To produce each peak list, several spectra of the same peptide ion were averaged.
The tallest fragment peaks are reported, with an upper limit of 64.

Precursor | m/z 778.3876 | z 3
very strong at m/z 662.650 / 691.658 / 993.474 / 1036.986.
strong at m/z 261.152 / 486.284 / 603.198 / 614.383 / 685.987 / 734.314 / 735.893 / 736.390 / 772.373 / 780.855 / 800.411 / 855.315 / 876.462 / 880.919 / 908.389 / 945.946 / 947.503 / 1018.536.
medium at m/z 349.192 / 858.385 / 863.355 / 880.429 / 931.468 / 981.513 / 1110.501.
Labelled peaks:
y18+++	691.658
y17++	993.474
y17+++	662.650
y18++	1036.986
y9	1018.536
y13++ 13C	736.390
y8	947.503
y13++	735.893
y4	486.284
precursor-H2O+++	772.373
y7	876.462
b2	261.152
y5	614.383
y14++	800.411
y15++ 13C	880.919
b6	734.314
y15++	880.429
y19++	1110.501
b7	863.355
ID: LFSPEC[Carbamidomethyl]EPQNIAAFDKPELK - firm
PTMs: carbamidomethylation on C6
Formula: C105H161N25O33S
Matched intensity: 80%
Bond coverage: 11 of 19

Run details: Species sampled: Zea mays. The peptide ions were fragmented by CID.